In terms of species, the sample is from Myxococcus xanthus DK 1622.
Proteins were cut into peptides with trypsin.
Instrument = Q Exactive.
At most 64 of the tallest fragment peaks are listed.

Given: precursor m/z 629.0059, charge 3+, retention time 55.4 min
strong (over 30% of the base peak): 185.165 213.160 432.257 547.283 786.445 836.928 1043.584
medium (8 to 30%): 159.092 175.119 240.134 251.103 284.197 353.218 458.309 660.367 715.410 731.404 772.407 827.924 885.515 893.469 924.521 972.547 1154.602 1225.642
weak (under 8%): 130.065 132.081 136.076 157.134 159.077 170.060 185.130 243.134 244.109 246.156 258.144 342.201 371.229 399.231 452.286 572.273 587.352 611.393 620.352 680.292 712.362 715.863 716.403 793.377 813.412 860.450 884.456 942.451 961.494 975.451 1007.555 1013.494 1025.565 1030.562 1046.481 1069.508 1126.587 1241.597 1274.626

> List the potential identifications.
VLELRPTDTEALDGTVR (99%)

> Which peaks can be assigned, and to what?
y1 at 175.12 | y4 at 432.26 | y5 at 547.28 | y6 at 660.37 | y7 at 731.40 | y8 at 860.45 | y9 at 961.49 | y12 at 1274.63 | y13 2+ at 715.86 | y14 2+ at 772.41 | y15 2+ at 836.93 | y16 2+ at 893.47 | b2 at 213.16 | b3 at 342.20 | b5 at 611.39 | b8 at 924.52 | b9 at 1025.57 | b10 at 1154.60 | b11 at 1225.64 | y15-H2O 2+ at 827.92 | b9-H2O at 1007.56 | a2 at 185.17 | internal-AL-CO at 157.13 | internal-GT at 159.08 | internal-AL at 185.13 | internal-GTV-H2O at 240.13 | internal-LE at 243.13 | internal-GTV at 258.14
Likely co-fragmented peptide: LVASVAQEGLLR (2+), giving b3 at 284.20 | b4 at 371.23 | y4 at 458.31 | y5 at 587.35 | y6 at 715.41 | y7 at 786.45 | y8 at 885.52 | y9 at 972.55 | y10 at 1043.58